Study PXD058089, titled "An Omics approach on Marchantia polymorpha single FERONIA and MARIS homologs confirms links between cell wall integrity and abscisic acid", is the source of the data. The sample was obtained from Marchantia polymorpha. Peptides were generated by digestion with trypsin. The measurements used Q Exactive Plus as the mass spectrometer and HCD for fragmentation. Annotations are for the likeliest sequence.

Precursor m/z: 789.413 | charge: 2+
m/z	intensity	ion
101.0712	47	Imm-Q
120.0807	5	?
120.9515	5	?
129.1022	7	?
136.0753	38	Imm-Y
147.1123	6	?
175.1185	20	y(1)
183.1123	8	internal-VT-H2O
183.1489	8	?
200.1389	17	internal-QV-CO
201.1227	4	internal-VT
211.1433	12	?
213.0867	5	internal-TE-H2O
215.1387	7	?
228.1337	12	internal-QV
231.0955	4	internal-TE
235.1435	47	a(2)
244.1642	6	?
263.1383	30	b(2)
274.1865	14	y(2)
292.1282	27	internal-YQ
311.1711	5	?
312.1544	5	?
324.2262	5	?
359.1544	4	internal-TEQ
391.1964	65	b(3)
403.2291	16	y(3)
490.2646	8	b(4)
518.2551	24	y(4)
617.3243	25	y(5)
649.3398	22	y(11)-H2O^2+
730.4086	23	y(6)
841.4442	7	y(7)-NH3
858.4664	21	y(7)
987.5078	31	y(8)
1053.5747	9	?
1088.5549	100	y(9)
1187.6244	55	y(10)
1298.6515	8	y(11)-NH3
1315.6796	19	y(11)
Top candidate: VYQVTEQLVDEVR
Confidence in the match: 99%
Chemical formula: C69H112N18O24 | Monoisotopic mass: 1576.8097 Da | Matched intensity: 90% | Bonds covered: 11 of 12 | Order not shown by the fragments: V1-Y2